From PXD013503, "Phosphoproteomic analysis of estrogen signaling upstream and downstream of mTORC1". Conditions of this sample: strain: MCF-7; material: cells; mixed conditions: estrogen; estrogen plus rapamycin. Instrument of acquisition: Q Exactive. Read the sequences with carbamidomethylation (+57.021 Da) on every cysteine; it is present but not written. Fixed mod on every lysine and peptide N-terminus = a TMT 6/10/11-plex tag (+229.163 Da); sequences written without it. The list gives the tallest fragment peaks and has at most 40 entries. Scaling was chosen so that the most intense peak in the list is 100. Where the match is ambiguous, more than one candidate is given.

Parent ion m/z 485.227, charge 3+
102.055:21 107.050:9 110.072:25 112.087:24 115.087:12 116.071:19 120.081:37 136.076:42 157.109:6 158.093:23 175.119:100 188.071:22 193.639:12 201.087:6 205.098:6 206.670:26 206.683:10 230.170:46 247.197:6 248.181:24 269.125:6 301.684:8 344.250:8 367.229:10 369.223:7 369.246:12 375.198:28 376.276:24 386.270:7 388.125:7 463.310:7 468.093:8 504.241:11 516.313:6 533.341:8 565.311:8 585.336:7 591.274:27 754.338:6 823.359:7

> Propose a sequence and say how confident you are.
RFS[Phospho]YSEAER (confidence 0.99)

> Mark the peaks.
175.119,y_1
230.170,tag ion
136.076,immonium Y
120.081,immonium F
375.198,y_3
591.274,y_5
112.087,immonium R-NH3
158.093,y_1-NH3
102.055,immonium E
193.639,b_1++
504.241,y_4
533.341,b_2
301.684,b_3-H3PO4++
386.270,b_1
823.359,y_7-H3PO4
157.109,y_1-H2O
201.087,EA internal
754.338,y_6
516.313,b_2-NH3

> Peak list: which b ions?
b1 and b2.

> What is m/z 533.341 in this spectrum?
What appears at m/z 533.341 is b_2, namely the first 2 residues (RF), charge 1+.